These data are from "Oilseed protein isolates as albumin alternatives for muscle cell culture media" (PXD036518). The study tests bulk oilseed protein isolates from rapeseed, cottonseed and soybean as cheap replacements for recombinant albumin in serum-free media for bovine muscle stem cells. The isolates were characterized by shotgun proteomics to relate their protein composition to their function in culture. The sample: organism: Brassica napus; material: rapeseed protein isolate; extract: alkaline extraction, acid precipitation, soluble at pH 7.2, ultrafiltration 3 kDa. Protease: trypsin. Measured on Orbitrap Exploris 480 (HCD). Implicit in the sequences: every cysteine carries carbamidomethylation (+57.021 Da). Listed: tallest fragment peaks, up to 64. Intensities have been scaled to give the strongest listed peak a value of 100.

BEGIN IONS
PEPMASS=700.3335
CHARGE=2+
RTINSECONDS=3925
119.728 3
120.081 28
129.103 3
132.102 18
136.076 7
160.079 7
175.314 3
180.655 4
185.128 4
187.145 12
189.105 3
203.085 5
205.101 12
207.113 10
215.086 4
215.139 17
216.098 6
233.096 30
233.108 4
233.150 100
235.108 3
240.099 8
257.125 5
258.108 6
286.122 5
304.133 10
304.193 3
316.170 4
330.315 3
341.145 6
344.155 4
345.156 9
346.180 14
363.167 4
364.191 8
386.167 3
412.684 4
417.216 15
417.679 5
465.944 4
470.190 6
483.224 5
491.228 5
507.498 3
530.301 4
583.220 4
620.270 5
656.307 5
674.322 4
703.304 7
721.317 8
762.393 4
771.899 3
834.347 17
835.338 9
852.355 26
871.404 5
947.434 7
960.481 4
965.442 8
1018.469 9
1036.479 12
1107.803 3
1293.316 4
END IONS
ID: FSQQETMLAMTL
Match probability: 0.99
Modifications: none
Formula: C60H98N14O20S2
Calculated mass: 1398.6523 Da
Mass error: +0.1 ppm
Cleavages seen: 10 of 11
Measured neutral mass: 1398.652 Da
Termini: one end was not made by the enzyme
Identified fragments:
mz,ion
120.08,imm F
132.10,y1
185.13,LA internal
203.09,AM internal
205.10,TM-CO internal
207.11,a2
215.09,TM-H2O internal
215.14,y2-H2O
216.10,SQ internal
233.10,TM internal
233.15,y2
235.11,b2
240.10,QE-H2O internal
257.13,QQ internal
258.11,QE internal
286.12,AMT-H2O internal
304.13,AMT internal
316.17,MLA internal
344.16,SQQ internal
345.16,b3-H2O
346.18,y3-H2O
363.17,b3
364.19,y3
386.17,QQE internal
417.22,y4-H2O
491.23,b4
530.30,y5-H2O
620.27,b5
703.30,b6-H2O
721.32,b6
762.39,y7-H2O
834.35,b7-H2O
835.34,b7-NH3
852.36,b7
947.43,b8-H2O
965.44,b8
1018.47,b9-H2O
1036.48,b9